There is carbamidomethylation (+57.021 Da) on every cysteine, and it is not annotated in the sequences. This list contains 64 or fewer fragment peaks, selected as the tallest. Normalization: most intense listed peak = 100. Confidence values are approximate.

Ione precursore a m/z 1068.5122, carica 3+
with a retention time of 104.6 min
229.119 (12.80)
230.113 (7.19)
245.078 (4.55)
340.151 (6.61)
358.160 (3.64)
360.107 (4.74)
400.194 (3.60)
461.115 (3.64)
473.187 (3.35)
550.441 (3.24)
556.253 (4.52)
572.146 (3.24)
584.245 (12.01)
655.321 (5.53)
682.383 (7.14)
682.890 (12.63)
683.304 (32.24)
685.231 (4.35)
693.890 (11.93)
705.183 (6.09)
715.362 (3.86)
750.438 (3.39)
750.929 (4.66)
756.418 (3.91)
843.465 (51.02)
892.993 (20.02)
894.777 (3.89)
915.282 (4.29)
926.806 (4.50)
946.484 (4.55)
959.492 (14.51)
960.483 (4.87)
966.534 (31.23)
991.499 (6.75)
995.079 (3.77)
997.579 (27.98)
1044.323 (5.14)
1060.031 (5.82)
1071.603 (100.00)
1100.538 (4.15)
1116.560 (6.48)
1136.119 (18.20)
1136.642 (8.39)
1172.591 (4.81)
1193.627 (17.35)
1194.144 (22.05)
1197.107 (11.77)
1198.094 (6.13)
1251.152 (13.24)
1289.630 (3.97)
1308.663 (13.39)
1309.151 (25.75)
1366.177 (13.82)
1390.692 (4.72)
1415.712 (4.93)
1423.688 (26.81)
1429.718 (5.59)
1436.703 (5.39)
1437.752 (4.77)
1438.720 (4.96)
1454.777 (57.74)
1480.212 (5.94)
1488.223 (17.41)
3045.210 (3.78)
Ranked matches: {"EVEDDDDDEPIFVGEISSSKPAISNILNR": "99%"}
PTMs: none
Elemental formula: C136H215N35O54
Calculated monoisotopic mass: 3202.5154 Da
Intensity explained: 54%
Protein match: Zinc finger protein 280D (ZNF280D, Q6N043)
Protein positions: 35-63
Protein's organism: Homo sapiens
Order not fixed by the main ion series: E1-V2, P10-I11, G14-E15, S17-K20, P21-R29
What each peak is:
1071.603	y20 2+
843.465	y16 2+
966.534	y18 2+
997.579	y9
1423.688	y26 2+
892.993	y17 2+
1136.119	y21 2+
1488.223	y27 2+
1193.627	y22 2+
1366.177	y25 2+
1308.663	y24 2+
1251.152	y23 2+
229.119	b2
693.890	y13 2+
340.151	b3-H2O
1044.323	b9-H2O
245.078	int. ED
685.231	b6-H2O
915.282	b8-H2O
358.160	b3
461.115	int. DDDD
750.438	y14 2+
473.187	b4

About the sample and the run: The sample was prepared from Homo sapiens. Conditions of this sample: strain: U2OS; extract: His10-SUMO-2 conjugate purification (denaturing). Digestion of the proteins employed trypsin. Precursor fragmentation: HCD.